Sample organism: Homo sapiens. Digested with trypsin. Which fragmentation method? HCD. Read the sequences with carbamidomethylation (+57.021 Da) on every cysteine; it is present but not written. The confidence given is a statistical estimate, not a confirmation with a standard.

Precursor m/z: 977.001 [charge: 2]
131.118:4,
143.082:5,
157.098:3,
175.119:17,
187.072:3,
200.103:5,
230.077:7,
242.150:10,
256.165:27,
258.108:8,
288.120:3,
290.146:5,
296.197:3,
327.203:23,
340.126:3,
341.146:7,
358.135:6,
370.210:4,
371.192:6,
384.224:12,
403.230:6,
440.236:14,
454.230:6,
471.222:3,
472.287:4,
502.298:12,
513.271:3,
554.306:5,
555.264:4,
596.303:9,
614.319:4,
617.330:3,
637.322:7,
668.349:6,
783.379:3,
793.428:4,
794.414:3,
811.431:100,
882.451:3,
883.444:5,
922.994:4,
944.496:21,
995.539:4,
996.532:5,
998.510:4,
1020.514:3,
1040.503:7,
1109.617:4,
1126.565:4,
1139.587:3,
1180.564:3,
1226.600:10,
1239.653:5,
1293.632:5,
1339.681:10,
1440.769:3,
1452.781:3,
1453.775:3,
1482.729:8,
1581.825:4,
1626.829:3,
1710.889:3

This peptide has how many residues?
Its length is 18 residues.

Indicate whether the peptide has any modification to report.
Yes. The peptide carries the following: carbamylation on the N-terminus.

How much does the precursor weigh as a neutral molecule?
Evaluating 2 × (m/z − 1.00728) gives 1951.987 Da.

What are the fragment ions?
175.119 y1 +R; 290.146 y2 +D; 403.230 y3 +L; 502.298 y4 +V; 617.330 y5 +D; 811.431 y7 +PP; 1040.503 y9 +ND; 1226.600 y11 +SV; 1339.681 y12 +L; 143.082 b1 +(carb)-V; 256.165 b2 +L; 327.203 b3 +A; 384.224 b4 +G; 513.271 b5 +E; 614.319 b6 +T; 793.428 y7-H2O; 596.303 b6-H2O; 187.072 int. GE; 230.077 int. ND; 242.150 int. LAG; 258.108 int. AGE; 288.120 int. GET; 371.192 int. LAGE; 637.322 int. PPDVLD

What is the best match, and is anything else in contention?
(carb)-VLAGETLSVNDPPDVLDR
Confidence: 99%